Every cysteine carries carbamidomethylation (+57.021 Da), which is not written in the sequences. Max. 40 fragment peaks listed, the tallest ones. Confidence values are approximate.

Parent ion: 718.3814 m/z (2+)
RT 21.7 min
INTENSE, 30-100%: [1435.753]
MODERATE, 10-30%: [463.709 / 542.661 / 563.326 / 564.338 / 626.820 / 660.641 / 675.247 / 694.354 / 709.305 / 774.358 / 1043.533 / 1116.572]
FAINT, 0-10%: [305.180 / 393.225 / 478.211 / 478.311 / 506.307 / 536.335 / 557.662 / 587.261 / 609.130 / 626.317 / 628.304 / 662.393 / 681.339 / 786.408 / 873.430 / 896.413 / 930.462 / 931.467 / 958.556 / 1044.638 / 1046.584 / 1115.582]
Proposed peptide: IAHALGVPAGASKDE, 90%
Formula: C62H102N18O21; Precursor error: +1.1 ppm; Explained intensity: 51%; Bonds covered: 6 of 14; Measured neutral mass: 1434.748 Da; Residues whose order the peaks leave open: I1-A2, H3-A4, P8-A11, S12-E15
Fragment matches:
mz,ion
478.21,y4
774.36,y8
873.43,y9
930.46,y10
1043.53,y11
626.32,y13^2
393.23,b4
506.31,b5
563.33,b6
662.39,b7
958.56,b11
478.31,a5
1435.75,precursor
626.82,y13^2 M+1

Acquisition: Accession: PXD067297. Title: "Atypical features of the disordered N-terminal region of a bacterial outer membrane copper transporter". The sample under study is from Caulobacter vibrioides NA1000. Sample conditions: strain: NA1000; medium: PYE. Digestion protease: trypsin. Mass spectrometer used: timsTOF Pro.